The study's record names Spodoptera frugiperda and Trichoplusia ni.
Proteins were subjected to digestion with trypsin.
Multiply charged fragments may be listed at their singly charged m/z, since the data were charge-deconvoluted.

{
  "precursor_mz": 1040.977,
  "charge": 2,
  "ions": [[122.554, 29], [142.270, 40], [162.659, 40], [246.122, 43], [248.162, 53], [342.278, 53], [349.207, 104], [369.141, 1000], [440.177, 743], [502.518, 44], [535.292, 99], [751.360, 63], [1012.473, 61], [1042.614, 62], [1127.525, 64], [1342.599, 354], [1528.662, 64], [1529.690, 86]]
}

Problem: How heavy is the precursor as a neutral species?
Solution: 2079.939 Da, where the mass equals 2 times (m/z − 1.00728).

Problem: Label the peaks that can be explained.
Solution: y2 248.162; y3 349.207; b3 369.141; b4 440.177; y4 535.292; y6 751.360; y8 1012.473; y11 1342.599

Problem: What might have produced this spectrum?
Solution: [Gln->pyro-Glu]-QEQALSVSQDNFDTWTTK (near certain, 99%)

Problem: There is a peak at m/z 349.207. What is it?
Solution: The peak at m/z 349.207 is the ion y3, which here means the last 3 residues (TTK), charge 1+.

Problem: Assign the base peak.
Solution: Assignment for m/z 369.141: b3, i.e. the first 3 residues (QEQ), charge 1+.